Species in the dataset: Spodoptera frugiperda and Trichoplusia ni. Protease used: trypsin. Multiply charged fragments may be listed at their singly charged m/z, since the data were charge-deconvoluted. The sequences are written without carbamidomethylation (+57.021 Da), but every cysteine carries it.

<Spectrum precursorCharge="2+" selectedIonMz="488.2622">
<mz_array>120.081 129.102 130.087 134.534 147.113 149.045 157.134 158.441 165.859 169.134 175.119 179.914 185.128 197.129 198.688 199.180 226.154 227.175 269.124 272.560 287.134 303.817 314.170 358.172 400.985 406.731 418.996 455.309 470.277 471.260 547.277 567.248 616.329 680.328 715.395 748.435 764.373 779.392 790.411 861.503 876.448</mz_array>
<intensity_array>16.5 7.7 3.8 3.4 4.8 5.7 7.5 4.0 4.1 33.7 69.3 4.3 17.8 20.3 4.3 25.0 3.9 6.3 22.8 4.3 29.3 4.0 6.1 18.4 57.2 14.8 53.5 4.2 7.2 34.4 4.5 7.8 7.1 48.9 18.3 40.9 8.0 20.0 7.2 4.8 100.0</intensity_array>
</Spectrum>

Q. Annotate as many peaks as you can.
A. 147.113 -> y1 +K; 567.248 -> y5; 680.328 -> y6 +I; 779.392 -> y7 +V; 876.448 -> y8 +P; 197.129 -> b2 +VP; 129.102 -> y1-18; 130.087 -> y1-17; 616.329 -> y6-64; 715.395 -> y7-64; 169.134 -> a2

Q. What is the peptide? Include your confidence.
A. VPVIDM[+15.9949]TGK
Estimated probability: 99%

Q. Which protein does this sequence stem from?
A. Septin-interacting protein 1 isoform X1 (LOC118278242, A0A9R0DHQ1, Spodoptera frugiperda), residues 253 to 261; number of other genes with the same peptide: 2.